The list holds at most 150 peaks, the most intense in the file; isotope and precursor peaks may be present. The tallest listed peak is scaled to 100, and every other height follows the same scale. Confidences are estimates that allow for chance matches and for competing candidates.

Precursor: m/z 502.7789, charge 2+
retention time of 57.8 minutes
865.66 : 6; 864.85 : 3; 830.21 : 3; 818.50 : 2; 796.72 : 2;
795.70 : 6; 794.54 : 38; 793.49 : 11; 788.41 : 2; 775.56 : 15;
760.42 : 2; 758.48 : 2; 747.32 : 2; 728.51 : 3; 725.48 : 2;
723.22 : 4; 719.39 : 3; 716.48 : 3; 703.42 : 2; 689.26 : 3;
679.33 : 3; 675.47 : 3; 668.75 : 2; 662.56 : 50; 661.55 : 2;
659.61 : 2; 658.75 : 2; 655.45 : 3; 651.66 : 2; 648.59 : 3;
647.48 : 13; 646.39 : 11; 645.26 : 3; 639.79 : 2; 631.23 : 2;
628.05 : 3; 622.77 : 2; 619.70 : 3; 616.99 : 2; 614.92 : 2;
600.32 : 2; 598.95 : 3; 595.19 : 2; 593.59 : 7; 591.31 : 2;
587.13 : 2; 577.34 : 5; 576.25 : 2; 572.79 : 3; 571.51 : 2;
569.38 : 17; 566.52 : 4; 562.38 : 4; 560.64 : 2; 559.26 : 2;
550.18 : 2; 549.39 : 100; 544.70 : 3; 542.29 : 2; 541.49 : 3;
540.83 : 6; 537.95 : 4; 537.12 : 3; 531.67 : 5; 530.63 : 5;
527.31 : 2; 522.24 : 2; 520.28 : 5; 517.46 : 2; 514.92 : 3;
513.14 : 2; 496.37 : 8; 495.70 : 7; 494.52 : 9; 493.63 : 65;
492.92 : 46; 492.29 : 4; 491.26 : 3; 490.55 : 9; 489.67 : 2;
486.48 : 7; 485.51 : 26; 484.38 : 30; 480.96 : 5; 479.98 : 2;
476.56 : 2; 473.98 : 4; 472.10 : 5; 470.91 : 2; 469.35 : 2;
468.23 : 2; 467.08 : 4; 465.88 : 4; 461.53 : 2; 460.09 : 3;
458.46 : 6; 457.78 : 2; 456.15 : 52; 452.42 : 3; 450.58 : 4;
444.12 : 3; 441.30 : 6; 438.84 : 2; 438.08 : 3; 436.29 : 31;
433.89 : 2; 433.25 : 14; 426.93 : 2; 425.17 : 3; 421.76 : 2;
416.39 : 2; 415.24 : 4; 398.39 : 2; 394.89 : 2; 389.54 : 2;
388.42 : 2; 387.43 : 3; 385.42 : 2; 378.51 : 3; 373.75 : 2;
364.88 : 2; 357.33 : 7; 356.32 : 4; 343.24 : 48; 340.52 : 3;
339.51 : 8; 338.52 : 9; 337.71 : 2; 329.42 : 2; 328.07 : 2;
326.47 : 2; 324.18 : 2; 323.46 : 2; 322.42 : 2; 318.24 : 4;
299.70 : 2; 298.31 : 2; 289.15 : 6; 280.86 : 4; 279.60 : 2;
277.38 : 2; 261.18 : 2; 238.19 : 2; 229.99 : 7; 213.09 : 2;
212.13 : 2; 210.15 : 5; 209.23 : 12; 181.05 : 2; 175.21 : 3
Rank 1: NDLIIFNR, probability 0.99
Modified residues: none
Formula: C45H73N13O13
Bonds covered: 6 of 7
Taxon: Bacteroides thetaiotaomicron
Measured neutral mass: 1003.543 Da
Residues whose order the peaks leave open: N1-D2
Assigned peaks:
m/z 549.39: y4
m/z 493.63: precursor-H2O²⁺
m/z 662.56: y5
m/z 343.24: b3
m/z 436.29: y3
m/z 569.38: b5
m/z 775.56: y6
m/z 289.15: y2
m/z 716.48: b6
m/z 175.21: y1

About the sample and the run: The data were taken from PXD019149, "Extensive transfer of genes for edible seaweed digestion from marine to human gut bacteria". Species sampled: Bacteroides thetaiotaomicron. Experimental condition: strain: 3731. The digest was prepared with trypsin. Peptides were fragmented with CID and the spectra were recorded on LTQ Orbitrap Classic. Fragments were measured at unit resolution, so match them within 0.5 m/z.